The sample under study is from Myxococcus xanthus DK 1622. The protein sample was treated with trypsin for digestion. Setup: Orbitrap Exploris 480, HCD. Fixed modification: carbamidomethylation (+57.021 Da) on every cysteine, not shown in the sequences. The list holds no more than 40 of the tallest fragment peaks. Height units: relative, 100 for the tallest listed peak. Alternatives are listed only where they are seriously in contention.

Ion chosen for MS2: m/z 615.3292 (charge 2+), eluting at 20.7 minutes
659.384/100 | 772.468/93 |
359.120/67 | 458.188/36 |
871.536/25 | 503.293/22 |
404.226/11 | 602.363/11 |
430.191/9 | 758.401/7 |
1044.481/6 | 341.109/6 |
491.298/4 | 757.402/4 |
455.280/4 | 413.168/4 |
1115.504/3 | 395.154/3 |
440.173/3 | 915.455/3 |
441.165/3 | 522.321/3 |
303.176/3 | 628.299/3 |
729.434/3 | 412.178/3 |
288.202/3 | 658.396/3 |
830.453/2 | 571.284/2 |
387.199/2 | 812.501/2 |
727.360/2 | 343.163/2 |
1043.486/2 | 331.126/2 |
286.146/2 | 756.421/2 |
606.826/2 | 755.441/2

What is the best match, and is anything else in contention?
- DDQVIGVVTQR	0.99

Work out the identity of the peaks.
- y2, 303.176
- a3, 331.126
- b3-H2O, 341.109
- internal DQV, 343.163
- b3, 359.120
- y3-NH3, 387.199
- y3, 404.226
- a4, 430.191
- b4-H2O, 440.173
- b4-NH3, 441.165
- b4, 458.188
- y9-H2O^2, 491.298
- y4, 503.293
- y5, 602.363
- b6, 628.299
- y6, 659.384
- b7, 727.360
- y7-NH3, 755.441
- y7, 772.468
- y8, 871.536

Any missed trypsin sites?
No, none.

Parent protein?
Lon protease 2 (lon2, P36774), residues 68 to 78; the same sequence is also encoded elsewhere (other genes: 1).